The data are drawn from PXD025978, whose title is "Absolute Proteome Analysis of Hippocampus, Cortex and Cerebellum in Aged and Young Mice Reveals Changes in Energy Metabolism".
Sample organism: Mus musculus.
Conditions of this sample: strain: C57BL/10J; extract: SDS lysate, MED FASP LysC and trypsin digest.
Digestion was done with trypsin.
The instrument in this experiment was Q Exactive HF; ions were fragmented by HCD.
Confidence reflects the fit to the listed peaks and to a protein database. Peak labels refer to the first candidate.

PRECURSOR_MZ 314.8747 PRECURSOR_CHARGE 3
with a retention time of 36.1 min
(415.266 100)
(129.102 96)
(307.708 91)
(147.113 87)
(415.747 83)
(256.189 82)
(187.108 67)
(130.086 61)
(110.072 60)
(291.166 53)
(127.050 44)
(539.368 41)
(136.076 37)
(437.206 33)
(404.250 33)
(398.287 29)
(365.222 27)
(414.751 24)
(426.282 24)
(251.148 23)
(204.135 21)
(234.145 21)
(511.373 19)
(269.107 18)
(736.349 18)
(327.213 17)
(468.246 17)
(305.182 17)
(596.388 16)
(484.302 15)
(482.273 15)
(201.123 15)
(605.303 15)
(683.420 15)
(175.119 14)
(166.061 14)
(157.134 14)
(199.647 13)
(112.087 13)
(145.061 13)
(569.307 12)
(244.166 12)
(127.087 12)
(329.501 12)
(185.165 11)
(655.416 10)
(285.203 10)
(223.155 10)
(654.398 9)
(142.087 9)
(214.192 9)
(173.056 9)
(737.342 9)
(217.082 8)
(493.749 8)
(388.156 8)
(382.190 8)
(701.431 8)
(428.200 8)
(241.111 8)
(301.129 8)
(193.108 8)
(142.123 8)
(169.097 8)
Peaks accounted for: 112.087 imm R-NH3; 129.102 y1-H2O; 130.086 y1-NH3; 147.113 y1; 234.145 y2; 291.166 y3; 327.213 b3; 398.287 a4; 404.250 y4; 415.266 y8 2+; 426.282 b4; 511.373 a5; 539.368 b5
Putative peptide: LGRVILGSK
How sure: firm, 99%
Modifications: none
Theoretical neutral mass: 941.6022 Da
Precursor mass error: +0.1 ppm
Observed mass: 941.602 Da
Further peaks fit a co-eluting peptide: GDVLHMHYTGK, 4+, precursor 315.16. Ions: 173.056 b2; 204.135 y2; 305.182 y3; 468.246 y4; 605.303 y5; 736.349 y6